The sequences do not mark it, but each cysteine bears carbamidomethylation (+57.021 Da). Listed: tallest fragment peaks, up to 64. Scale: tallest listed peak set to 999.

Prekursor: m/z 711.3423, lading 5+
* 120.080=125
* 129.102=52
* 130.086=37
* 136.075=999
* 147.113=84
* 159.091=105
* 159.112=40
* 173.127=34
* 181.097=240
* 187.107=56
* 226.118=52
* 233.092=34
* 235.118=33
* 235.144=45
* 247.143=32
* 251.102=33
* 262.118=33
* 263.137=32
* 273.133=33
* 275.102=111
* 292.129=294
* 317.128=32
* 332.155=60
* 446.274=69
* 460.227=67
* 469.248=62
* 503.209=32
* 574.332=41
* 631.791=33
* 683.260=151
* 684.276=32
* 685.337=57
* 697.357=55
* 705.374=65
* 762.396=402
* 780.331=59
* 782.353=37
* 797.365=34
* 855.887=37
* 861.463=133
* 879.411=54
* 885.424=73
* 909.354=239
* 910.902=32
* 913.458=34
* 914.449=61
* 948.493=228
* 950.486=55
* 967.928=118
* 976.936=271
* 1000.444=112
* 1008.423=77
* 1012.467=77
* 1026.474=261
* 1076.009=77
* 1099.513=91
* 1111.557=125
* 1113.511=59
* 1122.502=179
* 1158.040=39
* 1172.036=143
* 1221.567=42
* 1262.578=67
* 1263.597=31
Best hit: YQPQPHPQPPPYGHCVTDSGVVYSVGMQWLK, fairly confident
Molecular formula: C162H234N42O45S2 | Theoretical neutral mass: 3551.6755 Da | Bonds covered: 11 of 30 | Taxon: Homo sapiens | Neutral mass: 3551.675 Da | Specificity: one end was not made by the enzyme
Identified fragments:
147.11 y1
446.27 y3
574.33 y4
705.37 y5
762.40 y6
861.46 y7
948.49 y8
1111.56 y9
292.13 b2
1122.50 b20^2
1172.04 b21^2
1221.57 b22^2
129.10 y1-H2O
130.09 y1-NH3
275.10 b2-NH3
159.11 SV-CO internal
187.11 SV internal
226.12 QP internal
233.09 YS-H2O internal
235.12 PH internal
235.14 VY-CO internal
251.10 YS internal
263.14 VY internal
317.13 GMQ internal
460.23 PQPH internal
503.21 GMQW internal
685.34 PQPHPQ internal
136.08 immonium Y
159.09 immonium W

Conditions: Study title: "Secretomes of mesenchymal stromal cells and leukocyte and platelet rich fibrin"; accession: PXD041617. Taxon: Homo sapiens. Conditions of this sample: material: L-PRF conditioned medium; extract: conditioned medium, 3 kDa ultrafiltration. Digestion: trypsin. Fragmentation was carried out by HCD, with LTQ Orbitrap Elite as the instrument.